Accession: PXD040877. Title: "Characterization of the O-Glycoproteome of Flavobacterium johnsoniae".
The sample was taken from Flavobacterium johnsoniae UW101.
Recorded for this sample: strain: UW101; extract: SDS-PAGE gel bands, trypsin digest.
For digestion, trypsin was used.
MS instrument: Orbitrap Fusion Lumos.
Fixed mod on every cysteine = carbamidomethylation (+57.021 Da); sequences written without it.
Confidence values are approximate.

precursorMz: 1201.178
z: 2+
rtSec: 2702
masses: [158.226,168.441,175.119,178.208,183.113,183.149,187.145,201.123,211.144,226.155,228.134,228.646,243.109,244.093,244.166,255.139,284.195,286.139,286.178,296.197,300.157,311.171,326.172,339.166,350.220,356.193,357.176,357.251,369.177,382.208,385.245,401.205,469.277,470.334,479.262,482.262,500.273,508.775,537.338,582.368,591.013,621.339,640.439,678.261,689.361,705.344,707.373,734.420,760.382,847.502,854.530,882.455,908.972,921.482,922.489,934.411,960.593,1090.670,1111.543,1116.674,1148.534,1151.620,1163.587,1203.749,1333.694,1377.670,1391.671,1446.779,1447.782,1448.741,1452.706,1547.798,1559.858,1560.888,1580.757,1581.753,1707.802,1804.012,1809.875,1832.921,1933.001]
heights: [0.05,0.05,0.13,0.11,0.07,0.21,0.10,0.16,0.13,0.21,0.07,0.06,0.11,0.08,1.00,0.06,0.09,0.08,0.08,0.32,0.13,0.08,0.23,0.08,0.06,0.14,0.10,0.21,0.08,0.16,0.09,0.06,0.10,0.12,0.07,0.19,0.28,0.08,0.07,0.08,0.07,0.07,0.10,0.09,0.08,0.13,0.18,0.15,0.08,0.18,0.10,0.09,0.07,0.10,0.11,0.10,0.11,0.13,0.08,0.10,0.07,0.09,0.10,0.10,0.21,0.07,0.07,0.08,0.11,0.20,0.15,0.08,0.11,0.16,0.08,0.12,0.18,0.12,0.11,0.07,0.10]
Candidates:
1. VTIADVNQSNGVIHVVDAVLLPK [near certain]
Chemical formula: C107H181N29O33
Theoretical neutral mass: 2400.3377 Da
Explained intensity: 41%
Bond coverage: 14 of 22
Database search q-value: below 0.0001
Peak assignments:
244.166 → y2 +PK
357.251 → y3 +L
470.334 → y4 +L
640.439 → y6 +AV
854.530 → y8 +VD
1090.670 → y10 +HV
1203.749 → y11 +I
1560.888 → y15
1151.620 → y22 2+
201.123 → b2 +VT
385.245 → b4 +IA
500.273 → b5 +D
1448.741 → b14
1547.798 → b15 +V
1832.921 → b18 +VDA
226.155 → y2-H2O
183.113 → b2-H2O
296.197 → b3-H2O
482.262 → b5-H2O
284.195 → AVL internal
286.139 → ADV internal
286.178 → TIA internal
300.157 → IAD internal
350.220 → VIH internal
401.205 → TIAD internal
Another precursor seems to contribute: LNQLLLSTEIETLNDTNDVEK [z=2] - b2 228.134, b3 356.193, b4 469.277, y6 705.344, y8 934.411, y15 1707.802